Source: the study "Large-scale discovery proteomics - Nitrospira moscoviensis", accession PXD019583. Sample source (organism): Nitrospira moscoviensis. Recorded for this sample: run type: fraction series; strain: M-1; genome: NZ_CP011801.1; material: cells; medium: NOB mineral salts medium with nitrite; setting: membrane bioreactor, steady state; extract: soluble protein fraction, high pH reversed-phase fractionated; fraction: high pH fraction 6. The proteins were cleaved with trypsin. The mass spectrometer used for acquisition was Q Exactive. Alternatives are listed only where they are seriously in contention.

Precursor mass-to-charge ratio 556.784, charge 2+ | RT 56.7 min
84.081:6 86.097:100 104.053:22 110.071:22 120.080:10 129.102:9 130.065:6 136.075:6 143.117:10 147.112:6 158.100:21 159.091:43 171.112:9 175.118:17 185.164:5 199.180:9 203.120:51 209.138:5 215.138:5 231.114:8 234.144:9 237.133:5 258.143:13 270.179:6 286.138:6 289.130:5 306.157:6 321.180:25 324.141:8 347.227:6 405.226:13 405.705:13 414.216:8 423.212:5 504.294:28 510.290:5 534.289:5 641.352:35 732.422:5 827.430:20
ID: DGIWHVVMR (high)
Modifications: none
Elemental formula: C50H77N15O12S
Bond coverage: 6 of 8
Protein match: Putative Nitrite oxidoreductase, membrane subunit (NITMOv2_3617, A0A0K2GGP7)
Position in protein: 215-223
Measured neutral mass: 1111.553 Da
Fragment matches: 86.097 imm. L/I, 104.053 imm. M, 110.071 imm. H, 143.117 int(GI-CO), 159.091 imm. W, 171.112 int(GI), 175.118 y1, 203.120 int(VM-CO), 209.138 int(HV-CO), 231.114 int(VM), 237.133 int(HV), 258.143 a3, 286.138 b3, 289.130 y2-NH3, 306.157 y2, 321.180 y5(2+), 324.141 int(WH), 405.226 y3, 405.705 y6-NH3(2+), 414.216 y6(2+), 423.212 int(WHV), 504.294 y4, 641.352 y5, 827.430 y6